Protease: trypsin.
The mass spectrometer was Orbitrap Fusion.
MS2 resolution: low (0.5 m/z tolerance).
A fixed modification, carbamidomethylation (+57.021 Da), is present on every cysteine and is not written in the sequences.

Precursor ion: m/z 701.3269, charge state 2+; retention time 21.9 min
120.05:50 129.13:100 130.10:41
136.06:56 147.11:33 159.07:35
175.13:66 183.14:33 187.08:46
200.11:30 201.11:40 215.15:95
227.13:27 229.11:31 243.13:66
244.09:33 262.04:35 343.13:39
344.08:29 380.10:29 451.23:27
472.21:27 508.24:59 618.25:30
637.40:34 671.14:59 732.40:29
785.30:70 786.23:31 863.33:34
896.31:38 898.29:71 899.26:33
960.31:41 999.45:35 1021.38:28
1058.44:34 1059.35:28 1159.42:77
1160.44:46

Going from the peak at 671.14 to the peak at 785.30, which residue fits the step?
Delta = 114.16; match: asparagine (N) (residue mass 114.04).

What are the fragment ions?
m/z 120.05: imm F
m/z 136.06: imm Y
m/z 175.13: y1
m/z 215.15: a2
m/z 243.13: b2
m/z 451.23: y3
m/z 508.24: y4
m/z 671.14: y5
m/z 785.30: y6
m/z 786.23: y6 iso1
m/z 898.29: y7
m/z 899.26: y7 iso1
m/z 1058.44: y8
m/z 1059.35: y8 iso1
m/z 1159.42: y9
m/z 1160.44: y9 iso1

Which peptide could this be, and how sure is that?
LETCLNYGFER
Certainty: confident

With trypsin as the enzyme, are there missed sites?
Zero.

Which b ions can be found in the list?
b2.

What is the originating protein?
Coatomer subunit beta' (beta'COP, O62621, Drosophila melanogaster), residues 263 to 273.

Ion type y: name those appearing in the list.
y1, y3, y4, y5, y6, y7, y8 and y9.